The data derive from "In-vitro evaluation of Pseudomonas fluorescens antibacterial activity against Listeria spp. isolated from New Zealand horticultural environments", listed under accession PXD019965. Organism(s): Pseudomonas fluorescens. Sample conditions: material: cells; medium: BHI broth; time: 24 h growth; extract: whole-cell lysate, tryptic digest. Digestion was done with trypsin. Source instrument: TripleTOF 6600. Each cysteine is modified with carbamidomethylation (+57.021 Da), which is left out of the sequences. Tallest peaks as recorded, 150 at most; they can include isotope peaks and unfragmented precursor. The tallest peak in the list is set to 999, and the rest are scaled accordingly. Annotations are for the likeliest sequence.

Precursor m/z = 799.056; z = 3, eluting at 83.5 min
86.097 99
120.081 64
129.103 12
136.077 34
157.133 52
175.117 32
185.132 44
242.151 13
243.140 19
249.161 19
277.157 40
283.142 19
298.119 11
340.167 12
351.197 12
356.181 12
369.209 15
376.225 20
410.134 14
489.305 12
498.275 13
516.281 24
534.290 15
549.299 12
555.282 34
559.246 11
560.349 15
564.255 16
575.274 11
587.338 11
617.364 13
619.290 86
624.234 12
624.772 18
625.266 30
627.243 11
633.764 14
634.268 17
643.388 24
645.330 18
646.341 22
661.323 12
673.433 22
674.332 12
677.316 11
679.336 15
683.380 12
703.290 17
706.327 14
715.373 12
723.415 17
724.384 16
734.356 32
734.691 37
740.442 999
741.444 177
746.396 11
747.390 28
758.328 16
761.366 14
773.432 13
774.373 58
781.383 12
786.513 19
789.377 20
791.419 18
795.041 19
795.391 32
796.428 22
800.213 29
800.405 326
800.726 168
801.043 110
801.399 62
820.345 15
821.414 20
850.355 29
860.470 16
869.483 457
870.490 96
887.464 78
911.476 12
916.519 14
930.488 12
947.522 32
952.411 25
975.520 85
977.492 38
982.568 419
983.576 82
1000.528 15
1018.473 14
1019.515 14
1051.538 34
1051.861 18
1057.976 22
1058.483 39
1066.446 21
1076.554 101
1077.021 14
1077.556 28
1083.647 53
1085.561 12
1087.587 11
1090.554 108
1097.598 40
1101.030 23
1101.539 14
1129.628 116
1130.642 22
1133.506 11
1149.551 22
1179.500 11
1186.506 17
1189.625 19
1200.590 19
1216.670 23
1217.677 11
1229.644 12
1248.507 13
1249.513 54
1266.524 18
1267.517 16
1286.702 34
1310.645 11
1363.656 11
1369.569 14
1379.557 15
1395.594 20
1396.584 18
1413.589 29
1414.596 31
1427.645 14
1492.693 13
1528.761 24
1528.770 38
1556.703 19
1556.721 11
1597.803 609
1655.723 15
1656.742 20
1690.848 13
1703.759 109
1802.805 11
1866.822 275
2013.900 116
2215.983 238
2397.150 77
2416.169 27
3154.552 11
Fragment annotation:
m/z 86.097: imm(L/I)
m/z 120.081: imm(F)
m/z 136.077: imm(Y)
m/z 175.117: y1
m/z 242.151: int(QL)
m/z 633.764: b10^2
m/z 634.268: b10^2 13C
m/z 643.388: y5
m/z 703.290: b5
m/z 723.415: y6-NH3
m/z 740.442: y6
m/z 741.444: y6 13C
m/z 761.366: y18^3
m/z 850.355: b6
m/z 869.483: y7
m/z 870.490: y7 13C
m/z 982.568: y8
m/z 983.576: y8 13C
m/z 1077.021: y17^2
m/z 1129.628: y9
m/z 1216.670: y10
m/z 1217.677: y10 13C
m/z 1248.507: b10-H2O
m/z 1266.524: b10
m/z 1267.517: b10 13C
m/z 1413.589: b11
m/z 1414.596: b11 13C
m/z 1528.770: y13-NH3
m/z 1655.723: b13
m/z 1866.822: b15
Best candidate: IECHYFTNNSFLEPNQLIR [99%]
Monoisotopic mass: 2394.1427 Da
Matched intensity: 42%
Bonds covered: 12 of 18
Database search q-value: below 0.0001